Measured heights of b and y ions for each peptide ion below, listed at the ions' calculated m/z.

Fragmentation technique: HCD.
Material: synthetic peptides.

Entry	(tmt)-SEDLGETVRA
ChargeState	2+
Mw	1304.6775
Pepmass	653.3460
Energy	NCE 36
Peak m/z	rel. int.	Ion
246.156	80	y(2)
317.202	120	b(1)
345.224	60	y(3)
446.272	270	y(4)
561.272	1000	b(3)
575.315	10	y(5)
608.822	330	b(9)²⁺
632.336	130	y(6)
674.356	340	b(4)
731.377	250	b(5)
745.420	840	y(7)
860.420	510	b(6)
961.468	230	b(7)
989.490	80	y(9)
1060.536	60	b(8)
//

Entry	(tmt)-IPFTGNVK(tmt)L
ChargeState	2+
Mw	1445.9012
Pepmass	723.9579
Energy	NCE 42
Peak m/z	rel. int.	Ion
343.254	1000	b(1)
440.307	50	b(2)
489.360	470	y(2)
552.834	20	y(8)²⁺
587.375	50	b(3)
588.428	150	y(3)
658.411	10	b(8)²⁺
688.423	30	b(4)
702.471	70	y(4)
745.445	20	b(5)
759.493	190	y(5)
859.488	80	b(6)
860.540	220	y(6)
958.556	30	b(7)
1007.609	80	y(7)
1104.661	530	y(8)
//

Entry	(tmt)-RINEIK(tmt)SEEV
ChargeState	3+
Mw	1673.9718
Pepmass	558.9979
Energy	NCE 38
Peak m/z	rel. int.	Ion
118.086	395	y(1)
193.639	342	b(1)²⁺
247.129	132	y(2)
307.203	237	b(3)²⁺
371.724	1000	b(4)²⁺
386.271	290	b(1)
428.266	237	b(5)²⁺
463.203	79	y(4)
606.895	395	b(6)²⁺
613.398	79	b(3)
650.411	105	b(7)²⁺
714.932	342	b(8)²⁺
742.441	263	b(4)
779.454	237	b(9)²⁺
820.461	500	y(5)
855.525	158	b(5)
933.545	184	y(6)
1062.588	53	y(7)
//

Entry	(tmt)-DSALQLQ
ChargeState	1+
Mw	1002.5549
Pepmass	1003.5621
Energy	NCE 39
Peak m/z	rel. int.	Ion
147.076	40	y(1)
260.160	20	y(2)
345.197	450	b(1)
432.229	700	b(2)
503.266	1000	b(3)
616.350	490	b(4)
744.409	330	b(5)
857.493	30	b(6)
//

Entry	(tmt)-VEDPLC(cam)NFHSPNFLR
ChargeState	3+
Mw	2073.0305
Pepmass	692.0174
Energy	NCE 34
Peak m/z	rel. int.	Ion
175.119	180	y(1)
288.203	30	y(2)
329.239	90	b(1)
435.271	30	y(3)
435.733	120	y(7)²⁺
458.281	80	b(2)
509.267	30	y(8)²⁺
566.288	40	y(9)²⁺
573.308	1000	b(3)
646.367	540	y(5)
670.361	290	b(4)
714.843	90	b(10)²⁺
733.399	660	y(6)
751.372	160	y(12)²⁺
783.445	410	b(5)
820.390	20	b(12)²⁺
870.458	390	y(7)
893.925	30	b(13)²⁺
943.476	80	b(6)
1017.526	70	y(8)
1057.519	140	b(7)
1131.569	70	y(9)
1204.587	110	b(8)
1291.600	30	y(10)
//

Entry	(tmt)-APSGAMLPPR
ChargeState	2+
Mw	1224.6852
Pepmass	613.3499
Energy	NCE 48
Peak m/z	rel. int.	Ion
175.119	532	y(1)
272.172	162	y(2)
301.207	712	b(1)
369.224	496	y(3)
482.309	81	y(4)
485.292	36	b(3)
542.314	342	b(4)
613.349	1000	y(5)
684.386	27	y(6)
741.408	45	y(7)
744.391	414	b(6)
828.440	81	y(8)
857.475	45	b(7)
925.492	225	y(9)
//